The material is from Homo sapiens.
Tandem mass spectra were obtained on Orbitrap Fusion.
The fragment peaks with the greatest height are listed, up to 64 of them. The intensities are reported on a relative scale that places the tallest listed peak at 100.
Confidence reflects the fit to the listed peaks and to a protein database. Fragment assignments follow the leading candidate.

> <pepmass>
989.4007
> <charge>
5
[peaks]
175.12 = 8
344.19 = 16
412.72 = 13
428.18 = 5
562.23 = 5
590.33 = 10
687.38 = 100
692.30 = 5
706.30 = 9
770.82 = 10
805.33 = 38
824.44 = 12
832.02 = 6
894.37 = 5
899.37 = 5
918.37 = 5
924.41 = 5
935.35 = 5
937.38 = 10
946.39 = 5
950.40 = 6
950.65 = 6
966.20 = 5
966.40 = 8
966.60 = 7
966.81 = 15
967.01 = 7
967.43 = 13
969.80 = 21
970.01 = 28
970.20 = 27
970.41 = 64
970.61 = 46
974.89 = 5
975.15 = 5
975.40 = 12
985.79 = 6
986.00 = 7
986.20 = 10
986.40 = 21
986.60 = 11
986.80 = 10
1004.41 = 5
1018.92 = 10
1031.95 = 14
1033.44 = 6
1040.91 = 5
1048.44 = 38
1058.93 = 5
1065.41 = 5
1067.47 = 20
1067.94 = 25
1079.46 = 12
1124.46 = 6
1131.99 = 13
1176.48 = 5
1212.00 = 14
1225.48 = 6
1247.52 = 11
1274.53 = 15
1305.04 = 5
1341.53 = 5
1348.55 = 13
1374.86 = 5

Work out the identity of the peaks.
175.12: y_1, 344.19: y_6²⁺, 412.72: y_7²⁺, 428.18: PSQD internal, 590.33: y_5, 687.38: y_6, 706.30: b_12²⁺, 770.82: b_13²⁺, 805.33: b_14-H3PO4²⁺, 824.44: y_7, 832.02: y_21³⁺, 899.37: y_23³⁺, 935.35: b_8, 967.43: y_16²⁺, 969.80: p-H3PO4⁵⁺, 970.01: p-H3PO4⁵⁺+i, 970.20: p-H3PO4⁵⁺+2i, 970.41: p-H3PO4⁵⁺+3i, 975.40: y_25³⁺, 985.79: p-H2O⁵⁺, 986.00: p-NH3⁵⁺, 986.20: p-NH3⁵⁺+i, 986.40: p-NH3⁵⁺+2i, 986.60: p-NH3⁵⁺+3i, 1018.92: b_18-H3PO4²⁺, 1031.95: y_17²⁺, 1048.44: b_9, 1067.47: y_18²⁺, 1079.46: y_28³⁺, 1124.46: b_19²⁺, 1131.99: y_19²⁺, 1176.48: b_21-H3PO4²⁺, 1212.00: y_20²⁺, 1225.48: b_21²⁺, 1247.52: y_21²⁺, 1274.53: b_11, 1305.04: y_22²⁺, 1348.55: y_23²⁺

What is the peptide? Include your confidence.
SEDADRC[Carbamidomethyl]TLPEHES[Phospho]PSQDISDAC[Carbamidomethyl]EAESTERC[Carbamidomethyl]EMSEHPSQTVR, fairly confident; SEDADRC[Carbamidomethyl]TLPEHESPS[Phospho]QDISDAC[Carbamidomethyl]EAESTERC[Carbamidomethyl]EMSEHPSQTVR, doubtful
Same sequence; the site is what is uncertain.

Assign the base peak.
m/z 687.38 is y_6: the last 6 residues (PSQTVR), charge 1+.

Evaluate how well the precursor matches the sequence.
The calculated m/z is 989.4012, so the error is -0.5 ppm.